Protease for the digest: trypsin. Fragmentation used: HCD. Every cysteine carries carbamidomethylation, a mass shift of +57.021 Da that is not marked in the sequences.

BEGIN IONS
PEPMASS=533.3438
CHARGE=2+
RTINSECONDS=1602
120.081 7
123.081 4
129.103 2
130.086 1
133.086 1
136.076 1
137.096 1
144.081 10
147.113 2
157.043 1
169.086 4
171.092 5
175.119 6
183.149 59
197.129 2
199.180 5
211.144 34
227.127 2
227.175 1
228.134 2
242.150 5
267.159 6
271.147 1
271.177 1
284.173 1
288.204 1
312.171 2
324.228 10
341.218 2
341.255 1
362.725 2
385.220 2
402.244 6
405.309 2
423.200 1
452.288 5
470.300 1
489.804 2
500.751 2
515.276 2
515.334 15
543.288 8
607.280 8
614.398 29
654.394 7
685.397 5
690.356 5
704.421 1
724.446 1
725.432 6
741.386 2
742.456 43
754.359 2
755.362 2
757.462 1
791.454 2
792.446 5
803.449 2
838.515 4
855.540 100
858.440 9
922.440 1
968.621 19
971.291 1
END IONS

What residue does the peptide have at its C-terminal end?
Arginine, i.e. R.

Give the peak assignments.
y1 175.119
a2 183.149
int. IL-CO 199.180
b2 211.144
int. IL 227.175
int. QV 228.134
int. LQ 242.150
y2-NH3 271.177
y2 288.204
b3 324.228
int. LQV 341.218
y3-NH3 385.220
y3 402.244
b4 452.288
y4 515.334
y5 614.398
y6-NH3 725.432
y6 742.456
y7-NH3 838.515
y7 855.540
y8 968.621

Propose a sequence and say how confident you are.
PILQVINIR 99%

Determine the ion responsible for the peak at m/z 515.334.
The identity of the m/z 515.334 peak is y4: the last 4 residues (INIR), charge 1+.